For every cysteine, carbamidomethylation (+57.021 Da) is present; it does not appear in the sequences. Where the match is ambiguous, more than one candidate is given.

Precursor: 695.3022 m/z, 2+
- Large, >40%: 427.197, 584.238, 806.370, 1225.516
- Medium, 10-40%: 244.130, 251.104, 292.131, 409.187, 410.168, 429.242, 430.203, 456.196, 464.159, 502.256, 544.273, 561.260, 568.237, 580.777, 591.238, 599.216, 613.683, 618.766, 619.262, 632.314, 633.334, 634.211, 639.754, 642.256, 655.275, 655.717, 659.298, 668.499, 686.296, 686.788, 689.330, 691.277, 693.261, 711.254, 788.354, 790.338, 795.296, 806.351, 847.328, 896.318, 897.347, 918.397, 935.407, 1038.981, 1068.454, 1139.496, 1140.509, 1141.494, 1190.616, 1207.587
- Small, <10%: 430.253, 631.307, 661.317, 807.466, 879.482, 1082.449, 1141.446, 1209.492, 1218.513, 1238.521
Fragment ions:
429.24	y4
544.27	y5 +D
659.30	y6 +D
806.37	y7 +F
935.41	y8 +E
1139.50	y10 +GF
251.10	b2 +YS
584.24	b5 +GFE
788.35	y7-H2O
918.40	y8-NH3
1209.49	y11-NH3
686.30	prec-H2O++
686.79	prec-NH3++
292.13	int(SGF)
1140.51	y10 M+1
Likeliest peptide: YSGFEFDDNAPK (confident)
Calculated mass: 1388.5885 Da; Bonds covered: 6 of 11; Residues the ladder does not order: Y1-S2, G3-F4, N9-K12

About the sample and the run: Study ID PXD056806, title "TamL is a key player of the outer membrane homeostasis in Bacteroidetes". Organism(s): Flavobacterium johnsoniae. Recorded for this sample: medium: CYE medium. Peptides were produced with trypsin as the protease. Tandem mass spectra were obtained on timsTOF Pro.